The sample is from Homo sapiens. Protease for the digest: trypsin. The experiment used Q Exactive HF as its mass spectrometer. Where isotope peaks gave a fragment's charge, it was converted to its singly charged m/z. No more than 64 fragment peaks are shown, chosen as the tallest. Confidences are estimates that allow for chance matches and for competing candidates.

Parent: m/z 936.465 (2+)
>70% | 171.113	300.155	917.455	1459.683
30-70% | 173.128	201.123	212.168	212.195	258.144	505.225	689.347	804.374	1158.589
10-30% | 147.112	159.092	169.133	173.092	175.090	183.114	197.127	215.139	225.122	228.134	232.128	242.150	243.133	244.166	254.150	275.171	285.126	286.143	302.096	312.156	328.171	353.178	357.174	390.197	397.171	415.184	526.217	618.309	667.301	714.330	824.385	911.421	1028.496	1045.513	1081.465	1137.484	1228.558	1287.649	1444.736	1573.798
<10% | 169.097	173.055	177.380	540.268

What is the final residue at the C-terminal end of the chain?
Lysine, written K.

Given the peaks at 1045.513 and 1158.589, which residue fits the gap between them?
With a residue mass of 113.084, leucine or isoleucine (L/I) matches the gap of 113.076.

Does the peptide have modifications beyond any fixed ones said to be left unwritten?
No modification to report.

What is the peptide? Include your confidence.
AVELGDELQIDAIDDQK
Confidence: 0.99

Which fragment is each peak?
147.112 y1, 171.113 b2, 173.055 internal GD, 215.139 internal EL-CO, 225.122 internal EL-H2O, 242.150 internal LQ, 243.133 internal EL, 258.144 y2-NH3, 275.171 y2, 300.155 b3, 302.096 internal GDE, 357.174 internal QID, 390.197 y3, 415.184 internal ELGD, 505.225 y4, 618.309 y5, 689.347 y6, 714.330 b7, 804.374 y7, 917.455 y8, 1028.496 y9-NH3, 1045.513 y9, 1158.589 y10, 1287.649 y11, 1459.683 y13

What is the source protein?
Chromosome alignment-maintaining phosphoprotein 1 (CHAMP1, Q96JM3), residues 575 to 591.

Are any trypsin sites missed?
It has none.

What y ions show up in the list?
y1, y2, y3, y4, y5, y6, y7, y8, y9, y10, y11 and y13.

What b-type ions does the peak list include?
b2, b3 and b7.